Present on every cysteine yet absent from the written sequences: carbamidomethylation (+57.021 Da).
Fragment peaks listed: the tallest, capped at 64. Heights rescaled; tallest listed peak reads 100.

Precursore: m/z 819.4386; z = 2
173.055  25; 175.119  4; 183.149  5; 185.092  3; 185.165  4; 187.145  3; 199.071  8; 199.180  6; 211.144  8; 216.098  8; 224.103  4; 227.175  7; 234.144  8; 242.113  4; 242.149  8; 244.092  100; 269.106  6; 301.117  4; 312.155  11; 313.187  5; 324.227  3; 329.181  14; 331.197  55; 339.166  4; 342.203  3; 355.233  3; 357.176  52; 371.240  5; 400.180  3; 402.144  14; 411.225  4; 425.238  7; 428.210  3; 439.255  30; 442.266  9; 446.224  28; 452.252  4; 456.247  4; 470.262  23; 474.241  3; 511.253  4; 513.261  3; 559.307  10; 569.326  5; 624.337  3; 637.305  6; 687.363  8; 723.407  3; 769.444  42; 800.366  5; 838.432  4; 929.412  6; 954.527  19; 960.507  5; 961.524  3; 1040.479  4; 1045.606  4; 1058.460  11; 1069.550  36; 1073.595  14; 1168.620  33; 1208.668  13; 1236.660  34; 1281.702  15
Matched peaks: 234.144 [y2 +SK] | 331.197 [y3 +P] | 446.224 [y4 +D] | 559.307 [y5 +I] | 769.444 [y7 +PL] | 954.527 [y9 +GQ] | 1069.550 [y10 +D] | 1168.620 [y11 +V] | 1281.702 [y12 +L] | 173.055 [b2 +DG] | 244.092 [b3 +A] | 357.176 [b4 +L] | 470.262 [b5 +L] | 569.326 [b6 +V] | 313.187 [y3-H2O] | 428.210 [y4-H2O] | 339.166 [b4-H2O] | 452.252 [b5-H2O] | 216.098 [a3] | 329.181 [a4] | 442.266 [a5] | 183.149 [int PL-CO] | 185.092 [int PS] | 199.180 [int LL-CO] | 211.144 [int PL] | 227.175 [int LL] | 242.149 [int GAL] | 324.227 [int PLI] | 342.203 [int LID] | 355.233 [int GALL] | 400.180 [int VDGQ] | 439.255 [int PLID]
Ranked matches:
  DGALLVDGQPLIDPSK - 99%
Mods: none
Explained intensity: 73%
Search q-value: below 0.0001
From protein: Malate synthase G (glcB, Q5LPK9)
Organism: Ruegeria pomeroyi
Looks chimeric with: IGFHQTTWSPGSVEEYYNANR (3+, m/z 819.38): 175.119 [y1] | 474.241 [y4] | 637.305 [y5] | 800.366 [y6] | 929.412 [y7]

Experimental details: Species in the dataset: Alteromonas macleodii and Ruegeria pomeroyi DSS-3. Sample details: strain: DSS-3; material: cells; medium: acetate. Protease used: trypsin. Instrument = Orbitrap Fusion.